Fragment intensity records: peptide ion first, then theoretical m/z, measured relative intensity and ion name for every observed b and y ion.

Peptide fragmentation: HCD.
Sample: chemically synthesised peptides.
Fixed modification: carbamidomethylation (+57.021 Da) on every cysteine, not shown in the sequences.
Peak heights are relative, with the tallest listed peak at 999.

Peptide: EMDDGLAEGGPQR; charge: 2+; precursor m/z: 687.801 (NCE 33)
175.119 [84] <y1> | 261.090 [49] <b2> | 303.178 [13] <y2> | 376.117 [16] <b3> |
400.230 [80] <y3> | 457.252 [122] <y4> | 491.144 [8] <b4> | 514.273 [626] <y5> |
548.166 [24] <b5> | 643.316 [458] <y6> | 661.250 [21] <b6> | 714.353 [999] <y7> |
732.287 [7] <b7> | 827.437 [144] <y8> | 884.458 [300] <y9> | 999.485 [173] <y10> |
1114.512 [299] <y11> | 1245.553 [8] <y12>

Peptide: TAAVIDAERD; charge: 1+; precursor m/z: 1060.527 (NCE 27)
244.129 [72] <b3> | 290.146 [208] <y2> | 343.198 [139] <b4> | 456.282 [30] <b5> |
490.226 [999] <y4> | 571.309 [41] <b6> | 817.405 [39] <y7> | 927.489 [297] <b9>

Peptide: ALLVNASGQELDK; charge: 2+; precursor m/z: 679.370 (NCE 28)
147.113 [79] <y1> | 185.128 [430] <b2> | 262.140 [70] <y2> | 298.213 [724] <b3> |
375.224 [35] <y3> | 397.281 [160] <b4> | 481.233 [27] <y9(2+)> | 504.266 [53] <y4> |
530.767 [69] <y10(2+)> | 582.361 [83] <b6> | 587.309 [108] <y11(2+)> | 689.346 [193] <y6> |
776.378 [515] <y7> | 847.416 [369] <y8> | 961.458 [999] <y9> | 1060.527 [478] <y10> |
1173.611 [155] <y11>

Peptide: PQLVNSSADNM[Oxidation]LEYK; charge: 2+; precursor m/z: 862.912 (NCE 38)
147.113 [63] <y1> | 226.119 [999] <b2> | 310.176 [160] <y2> | 339.203 [434] <b3> |
438.271 [72] <b4> | 439.219 [43] <y3> | 552.303 [83] <y4> | 552.314 [83] <b5> |
587.258 [26] <y10(2+)> | 699.338 [22] <y5> | 813.381 [33] <y6> | 814.385 [7] <y14(2+)> |
912.442 [12] <b9> | 928.408 [20] <y7> | 999.445 [21] <y8> | 1026.485 [10] <b10> |
1086.477 [10] <y9> | 1173.509 [27] <y10> | 1173.521 [27] <b11> | 1287.552 [23] <y11>

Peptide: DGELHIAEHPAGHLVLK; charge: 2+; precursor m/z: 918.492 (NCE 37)
147.113 [195] <y1> | 173.056 [144] <b2> | 260.197 [197] <y2> | 302.098 [479] <b3> |
359.265 [156] <y3> | 415.182 [52] <b4> | 472.349 [82] <y4> | 501.736 [65] <b9(2+)> |
552.241 [999] <b5> | 585.781 [100] <b11(2+)> | 609.408 [67] <y5> | 614.291 [129] <b12(2+)> |
665.325 [396] <b6> | 666.430 [148] <y6> | 682.821 [548] <b13(2+)> | 711.404 [54] <y13(2+)> |
736.362 [199] <b7> | 737.467 [65] <y7> | 739.363 [147] <b14(2+)> | 788.897 [70] <b15(2+)> |
834.520 [415] <y8> | 865.405 [277] <b8> | 971.578 [107] <y9> | 1002.464 [341] <b9> |
1100.621 [46] <y10> | 1170.554 [43] <b11> | 1171.658 [291] <y11> | 1227.575 [151] <b12> |
1284.742 [160] <y12> | 1364.634 [57] <b13> | 1421.801 [54] <y13>

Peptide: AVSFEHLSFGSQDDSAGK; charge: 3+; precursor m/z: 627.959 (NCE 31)
147.113 [145] <y1> | 171.113 [532] <b2> | 204.134 [231] <y2> | 258.145 [74] <b3> |
275.171 [122] <y3> | 360.662 [25] <y7(2+)> | 362.203 [230] <y4> | 477.230 [172] <y5> |
592.257 [313] <y6> | 671.315 [52] <b6> | 674.810 [285] <y13(2+)> | 720.316 [124] <y7> |
739.331 [61] <y14(2+)> | 784.399 [52] <b7> | 807.348 [154] <y8> | 812.866 [81] <y15(2+)> |
856.382 [999] <y16(2+)> | 864.369 [434] <y9> | 871.431 [73] <b8> | 905.916 [41] <y17(2+)> |
1011.438 [250] <y10> | 1075.521 [37] <b10> | 1098.470 [620] <y11> | 1211.554 [222] <y12> |
1348.613 [55] <y13>

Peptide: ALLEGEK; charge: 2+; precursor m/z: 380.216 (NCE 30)
147.113 [591] <y1> | 185.128 [607] <b2> | 333.177 [457] <y3> | 462.219 [292] <y4> |
575.304 [999] <y5> | 688.388 [116] <y6>

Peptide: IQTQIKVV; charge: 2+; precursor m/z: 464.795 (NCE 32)
118.086 [846] <y1> | 217.155 [345] <y2> | 242.150 [999] <b2> | 343.198 [799] <b3> |
345.250 [655] <y3> | 458.334 [242] <y4> | 471.256 [120] <b4> | 584.340 [124] <b5> |
586.392 [240] <y5> | 687.440 [601] <y6> | 712.435 [95] <b6> | 811.504 [205] <b7> |
815.499 [238] <y7>

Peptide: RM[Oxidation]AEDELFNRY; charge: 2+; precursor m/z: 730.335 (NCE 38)
182.081 [150] <y1> | 338.182 [136] <y2> | 452.225 [66] <y3> | 599.294 [187] <y4> |
619.250 [122] <b5> | 639.798 [58] <b10(2+)> | 712.378 [461] <y5> | 748.293 [242] <b6> |
841.420 [999] <y6> | 861.377 [156] <b7> | 956.447 [273] <y7> | 1085.490 [107] <y8> |
1156.527 [419] <y9>